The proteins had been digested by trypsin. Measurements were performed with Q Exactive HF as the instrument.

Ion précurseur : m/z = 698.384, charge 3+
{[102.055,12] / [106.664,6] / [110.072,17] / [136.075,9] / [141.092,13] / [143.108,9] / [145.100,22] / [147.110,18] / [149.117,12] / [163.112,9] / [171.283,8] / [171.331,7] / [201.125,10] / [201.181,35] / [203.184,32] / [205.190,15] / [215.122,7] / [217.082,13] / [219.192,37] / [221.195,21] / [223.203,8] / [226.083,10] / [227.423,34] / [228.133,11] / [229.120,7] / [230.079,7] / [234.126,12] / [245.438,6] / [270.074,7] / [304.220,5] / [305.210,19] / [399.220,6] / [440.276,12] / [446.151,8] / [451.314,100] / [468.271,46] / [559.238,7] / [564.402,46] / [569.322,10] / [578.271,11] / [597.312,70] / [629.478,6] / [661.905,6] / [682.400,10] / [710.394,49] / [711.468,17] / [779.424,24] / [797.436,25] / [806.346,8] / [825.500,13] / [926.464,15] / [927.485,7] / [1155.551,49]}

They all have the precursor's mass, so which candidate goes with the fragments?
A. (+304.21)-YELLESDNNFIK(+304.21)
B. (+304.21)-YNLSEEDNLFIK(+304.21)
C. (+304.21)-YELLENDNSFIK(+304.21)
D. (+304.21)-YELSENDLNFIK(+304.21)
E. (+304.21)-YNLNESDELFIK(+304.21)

Candidate D, (+304.21)-YELSENDLNFIK(+304.21).

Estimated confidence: firm
Ions assigned: 102.055 is E immonium, 136.075 is Y immonium, 217.082 is internal SE, 228.133 is internal LN, 305.210 is tag ion, 440.276 is a1, 446.151 is internal SEND, 451.314 is y1, 468.271 is b1, 564.402 is y2, 569.322 is a2, 597.312 is b2, 682.400 is a3, 710.394 is b3, 711.468 is y3, 779.424 is b4-H2O, 797.436 is b4, 825.500 is y4, 926.464 is b5, 1155.551 is b7